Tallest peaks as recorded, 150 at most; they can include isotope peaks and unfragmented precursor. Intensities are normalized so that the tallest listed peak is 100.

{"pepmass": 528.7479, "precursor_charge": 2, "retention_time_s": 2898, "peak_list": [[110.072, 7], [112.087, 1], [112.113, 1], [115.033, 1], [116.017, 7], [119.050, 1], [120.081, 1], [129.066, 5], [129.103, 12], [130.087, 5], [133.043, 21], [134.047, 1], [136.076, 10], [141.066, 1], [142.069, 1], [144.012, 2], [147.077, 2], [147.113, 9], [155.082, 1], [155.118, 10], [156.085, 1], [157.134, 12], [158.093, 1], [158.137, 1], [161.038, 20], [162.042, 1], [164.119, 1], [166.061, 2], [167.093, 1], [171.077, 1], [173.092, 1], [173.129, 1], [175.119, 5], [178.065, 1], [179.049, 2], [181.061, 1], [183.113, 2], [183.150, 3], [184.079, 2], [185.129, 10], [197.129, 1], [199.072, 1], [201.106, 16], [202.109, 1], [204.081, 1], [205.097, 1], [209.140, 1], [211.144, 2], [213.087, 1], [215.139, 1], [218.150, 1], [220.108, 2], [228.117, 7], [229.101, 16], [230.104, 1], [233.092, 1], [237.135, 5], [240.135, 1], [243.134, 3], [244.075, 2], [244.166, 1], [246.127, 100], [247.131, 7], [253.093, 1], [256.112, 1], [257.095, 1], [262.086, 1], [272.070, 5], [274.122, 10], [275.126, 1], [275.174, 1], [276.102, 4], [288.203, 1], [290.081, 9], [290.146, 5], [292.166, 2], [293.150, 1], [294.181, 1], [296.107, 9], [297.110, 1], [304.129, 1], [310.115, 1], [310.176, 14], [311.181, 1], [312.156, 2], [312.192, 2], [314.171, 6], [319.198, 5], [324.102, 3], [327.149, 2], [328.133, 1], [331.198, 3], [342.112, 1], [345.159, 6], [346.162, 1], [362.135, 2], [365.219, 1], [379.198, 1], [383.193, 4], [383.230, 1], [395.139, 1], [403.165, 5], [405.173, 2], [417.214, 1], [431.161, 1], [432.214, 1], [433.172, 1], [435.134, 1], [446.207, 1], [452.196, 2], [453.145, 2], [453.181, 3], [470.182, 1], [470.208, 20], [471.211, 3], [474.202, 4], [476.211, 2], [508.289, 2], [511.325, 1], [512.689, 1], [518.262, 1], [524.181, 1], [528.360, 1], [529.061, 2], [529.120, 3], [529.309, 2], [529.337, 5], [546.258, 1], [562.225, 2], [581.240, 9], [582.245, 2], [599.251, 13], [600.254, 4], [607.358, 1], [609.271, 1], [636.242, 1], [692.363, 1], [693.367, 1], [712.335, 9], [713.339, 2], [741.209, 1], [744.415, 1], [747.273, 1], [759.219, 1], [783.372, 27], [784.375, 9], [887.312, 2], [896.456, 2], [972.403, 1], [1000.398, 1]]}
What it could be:
1) C(+57.02)IAIEC(+57.02)YK (0.99)
Modifications: carbamidomethylation on C1 and carbamidomethylation on C6
Matched intensity: 62%
Precursor neutral mass: 1055.481 Da
Fragment ions:
147.113,y1
310.176,y2
470.208,y3
599.251,y4
712.335,y5
783.372,y6
896.456,y7
274.122,b2
345.159,b3
129.103,y1-H2O
130.087,y1-NH3
292.166,y2-H2O
293.150,y2-NH3
452.196,y3-H2O
453.181,y3-NH3
581.240,y4-H2O
256.112,b2-H2O
327.149,b3-H2O
133.043,a1
246.127,a2
157.134,internal-IA-CO
185.129,internal-IA
215.139,internal-IE-CO
243.134,internal-IE
262.086,internal-EC(+57.02)-CO
272.070,internal-EC(+57.02)-H2O
290.081,internal-EC(+57.02)
296.107,internal-C(+57.02)Y-CO
314.171,internal-AIE
324.102,internal-C(+57.02)Y
403.165,internal-IEC(+57.02)
435.134,internal-EC(+57.02)Y-H2O
453.145,internal-EC(+57.02)Y
474.202,internal-AIEC(+57.02)
136.076,immonium Y
134.047,a1 M+1
158.137,internal-IA-CO M+1
247.131,a2 M+1
275.126,b2 M+1
297.110,internal-C(+57.02)Y-CO M+1
311.181,y2 M+1
346.162,b3 M+1
471.211,y3 M+1
582.245,y4-H2O M+1
600.254,y4 M+1
713.339,y5 M+1
784.375,y6 M+1

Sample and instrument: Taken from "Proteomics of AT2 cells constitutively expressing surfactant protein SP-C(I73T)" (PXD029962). Biological source: Mus musculus. Sample conditions: strain: C57BL/6J; material: isolated lung alveolar type 2 cells; genotype: Sftpc I73T knock-in (I73T/CreERT). Proteolysis: trypsin. These are HCD spectra acquired on Q Exactive HF.